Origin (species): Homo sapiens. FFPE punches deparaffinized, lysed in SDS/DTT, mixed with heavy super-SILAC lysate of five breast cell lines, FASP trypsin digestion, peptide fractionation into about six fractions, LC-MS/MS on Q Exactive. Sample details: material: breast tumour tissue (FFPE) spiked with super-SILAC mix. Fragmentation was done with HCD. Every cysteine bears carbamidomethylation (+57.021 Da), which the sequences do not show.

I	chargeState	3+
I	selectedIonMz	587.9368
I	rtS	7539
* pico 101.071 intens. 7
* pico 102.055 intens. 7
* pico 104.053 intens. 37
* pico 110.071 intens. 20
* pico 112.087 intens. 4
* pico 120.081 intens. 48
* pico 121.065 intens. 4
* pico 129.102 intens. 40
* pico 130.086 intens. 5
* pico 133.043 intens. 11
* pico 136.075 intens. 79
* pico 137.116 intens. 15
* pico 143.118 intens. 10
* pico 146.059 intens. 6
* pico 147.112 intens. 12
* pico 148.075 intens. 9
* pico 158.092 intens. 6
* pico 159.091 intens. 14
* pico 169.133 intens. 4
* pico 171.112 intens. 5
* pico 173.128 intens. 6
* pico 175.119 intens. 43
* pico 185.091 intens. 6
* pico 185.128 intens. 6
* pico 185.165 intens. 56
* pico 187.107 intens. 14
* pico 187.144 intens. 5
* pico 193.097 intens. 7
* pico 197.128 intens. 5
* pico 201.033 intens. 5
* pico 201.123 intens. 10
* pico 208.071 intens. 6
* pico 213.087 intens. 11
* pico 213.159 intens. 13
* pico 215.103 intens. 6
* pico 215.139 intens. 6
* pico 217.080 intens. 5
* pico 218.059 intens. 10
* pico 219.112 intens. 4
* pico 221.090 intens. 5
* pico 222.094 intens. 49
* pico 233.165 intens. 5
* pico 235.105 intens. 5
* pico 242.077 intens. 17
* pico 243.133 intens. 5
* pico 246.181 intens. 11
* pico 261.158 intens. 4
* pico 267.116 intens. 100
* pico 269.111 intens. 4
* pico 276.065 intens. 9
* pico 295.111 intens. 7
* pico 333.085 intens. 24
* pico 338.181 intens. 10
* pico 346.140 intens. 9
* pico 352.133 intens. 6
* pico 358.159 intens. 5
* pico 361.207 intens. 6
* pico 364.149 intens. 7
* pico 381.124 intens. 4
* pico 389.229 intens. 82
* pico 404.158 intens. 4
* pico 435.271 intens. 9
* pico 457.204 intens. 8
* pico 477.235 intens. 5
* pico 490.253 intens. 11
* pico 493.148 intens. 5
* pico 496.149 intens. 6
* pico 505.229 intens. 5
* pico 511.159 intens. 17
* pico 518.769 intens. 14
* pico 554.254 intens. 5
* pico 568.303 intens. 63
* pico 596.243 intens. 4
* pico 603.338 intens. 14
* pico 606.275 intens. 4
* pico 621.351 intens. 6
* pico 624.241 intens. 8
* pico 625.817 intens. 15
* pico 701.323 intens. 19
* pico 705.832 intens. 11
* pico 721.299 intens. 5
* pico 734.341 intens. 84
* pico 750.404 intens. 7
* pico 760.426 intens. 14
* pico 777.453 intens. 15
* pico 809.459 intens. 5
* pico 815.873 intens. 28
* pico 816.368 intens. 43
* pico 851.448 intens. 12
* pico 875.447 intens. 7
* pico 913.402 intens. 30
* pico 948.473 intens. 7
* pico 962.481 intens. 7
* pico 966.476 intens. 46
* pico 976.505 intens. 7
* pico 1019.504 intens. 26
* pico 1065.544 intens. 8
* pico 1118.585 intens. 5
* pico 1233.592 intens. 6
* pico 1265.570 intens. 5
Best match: MYGCDVGSDWRFLR
Match probability: 99%
Modifications: only the fixed ones; Precursor error: +7.0 ppm; Explained intensity: 58%; Cleavages seen: 9 of 13; Neutral mass: 1760.789 Da
Annotation: [(175.119, "y1 +R"), (435.271, "y3 +FL"), (777.453, "y5 +WR"), (389.229, "y5^2"), (518.769, "y8^2 +GSD"), (568.303, "y9^2 +V"), (625.817, "y10^2 +D"), (705.832, "y11^2 +C"), (734.341, "y12^2 +G"), (815.873, "y13^2 +Y"), (295.111, "b2 +MY"), (352.133, "b3 +G"), (158.092, "y1-NH3"), (760.426, "y5-NH3"), (875.447, "y6-NH3"), (962.481, "y7-NH3"), (1019.504, "y8-NH3"), (1233.592, "y10-NH3"), (267.116, "a2"), (187.107, "DV-CO internal"), (193.097, "YG-CO internal"), (215.103, "DV internal"), (218.059, "GC internal"), (221.090, "YG internal"), (233.165, "FL-CO internal"), (261.158, "FL internal"), (276.065, "CD internal"), (333.085, "GCD internal"), (381.124, "YGC internal"), (490.253, "WRF internal"), (496.149, "YGCD internal"), (603.338, "WRFL internal"), (104.053, "immonium M"), (112.087, "immonium R-NH3"), (120.081, "immonium F"), (133.043, "immonium C(cam)"), (136.075, "immonium Y"), (159.091, "immonium W"), (816.368, "y13^2 M+1")]